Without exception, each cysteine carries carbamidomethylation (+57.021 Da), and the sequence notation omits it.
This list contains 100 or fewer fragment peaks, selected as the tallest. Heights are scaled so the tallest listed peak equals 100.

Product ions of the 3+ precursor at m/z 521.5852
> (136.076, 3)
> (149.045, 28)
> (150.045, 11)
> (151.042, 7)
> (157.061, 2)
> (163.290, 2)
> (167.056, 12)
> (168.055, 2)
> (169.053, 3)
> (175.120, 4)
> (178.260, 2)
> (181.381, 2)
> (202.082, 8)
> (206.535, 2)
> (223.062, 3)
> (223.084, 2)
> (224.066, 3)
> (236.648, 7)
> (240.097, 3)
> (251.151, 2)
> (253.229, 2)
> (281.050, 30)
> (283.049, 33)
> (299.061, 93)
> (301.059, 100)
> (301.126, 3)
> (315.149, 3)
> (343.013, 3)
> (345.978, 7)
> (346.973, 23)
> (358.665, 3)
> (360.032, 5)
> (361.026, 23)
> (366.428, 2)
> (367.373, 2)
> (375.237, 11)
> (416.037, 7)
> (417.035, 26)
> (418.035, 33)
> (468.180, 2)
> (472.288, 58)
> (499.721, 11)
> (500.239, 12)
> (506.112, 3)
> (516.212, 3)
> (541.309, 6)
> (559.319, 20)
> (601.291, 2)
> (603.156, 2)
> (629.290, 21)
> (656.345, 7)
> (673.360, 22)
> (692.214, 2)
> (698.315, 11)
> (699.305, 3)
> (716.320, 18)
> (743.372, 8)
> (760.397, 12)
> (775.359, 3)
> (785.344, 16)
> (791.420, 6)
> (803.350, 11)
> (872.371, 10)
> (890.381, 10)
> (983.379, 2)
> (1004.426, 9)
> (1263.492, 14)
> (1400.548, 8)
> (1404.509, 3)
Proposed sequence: IRDDESSSNSPSLR (99%)
Monoisotopic mass: 1561.7332 Da
Explained intensity: 34%
Backbone bonds with an ion: 9 of 13
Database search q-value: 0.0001
Measured neutral mass: 1561.734 Da
Explained peaks:
175.12 → y1
375.24 → y3
472.29 → y4
236.65 → y4 2+
559.32 → y5
673.36 → y6
760.40 → y7
500.24 → b4
629.29 → b5
315.15 → b5 2+
716.32 → b6
358.67 → b6 2+
803.35 → b7
890.38 → b8
1004.43 → b9
541.31 → y5-H2O
656.35 → y6-NH3
743.37 → y7-NH3
698.32 → b6-H2O
699.31 → b6-NH3
785.34 → b7-H2O
872.37 → b8-H2O
601.29 → a5
775.36 → a7

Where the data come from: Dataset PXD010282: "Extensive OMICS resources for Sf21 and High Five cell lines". The study covers Spodoptera frugiperda and Trichoplusia ni. The sample: strain: High Five; material: cells; extract: tryptic peptides, high pH reversed-phase prefractionated; method: MaxQuant Andromeda peak list, HCD FTMS. The enzyme used for digestion was trypsin. These are deconvoluted peaks, so an ion of higher charge, the precursor included, can appear at its 1+ m/z.